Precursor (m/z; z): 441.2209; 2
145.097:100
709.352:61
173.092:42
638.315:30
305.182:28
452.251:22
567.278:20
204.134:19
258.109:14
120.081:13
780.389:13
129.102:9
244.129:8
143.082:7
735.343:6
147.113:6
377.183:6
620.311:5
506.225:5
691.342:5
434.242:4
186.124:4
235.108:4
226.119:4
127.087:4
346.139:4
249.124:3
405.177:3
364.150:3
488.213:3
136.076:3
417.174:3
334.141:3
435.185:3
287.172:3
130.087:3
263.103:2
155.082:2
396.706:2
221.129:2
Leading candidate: TAAADFTGK - almost certain
Modified residues: none | Monoisotopic mass: 880.4290 Da | Explained intensity: 92% | Protein match: Copper amine oxidase-like protein (Moth_2343, Q2RG10) | Protein positions: 426-434 | Observed mass: 880.427 Da | Order not fixed by the main ion series: none
Fragment ions:
145.097:100 a2
709.352:61 y7
173.092:42 b2
638.315:30 y6
305.182:28 y3
452.251:22 y4
567.278:20 y5
204.134:19 y2
258.109:14 int(AAD)
120.081:13 immonium F
780.389:13 y8
129.102:9 y1-H2O
244.129:8 b3
143.082:7 int(AA)
735.343:6 unassigned
147.113:6 y1
377.183:6 unassigned
620.311:5 unassigned
506.225:5 unassigned
691.342:5 y7-H2O
434.242:4 y4-H2O
186.124:4 y2-H2O
235.108:4 int(DF-CO)
226.119:4 b3-H2O
127.087:4 unassigned
346.139:4 int(DFT-H2O)
249.124:3 int(FT)
405.177:3 int(AADF)
364.150:3 int(DFT)
488.213:3 unassigned
136.076:3 unassigned
417.174:3 unassigned
334.141:3 int(ADF)
435.185:3 int(ADFT)
287.172:3 y3-H2O
130.087:3 y1-NH3
263.103:2 int(DF)
155.082:2 b2-H2O
396.706:2 unassigned
221.129:2 int(FT-CO)

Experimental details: The sample derives from Moorella thermoacetica ATCC 39073. Recorded for this sample: strain: ATCC 39073. Protein cleavage by trypsin. MS instrument: Orbitrap Fusion Lumos | fragmentation: HCD.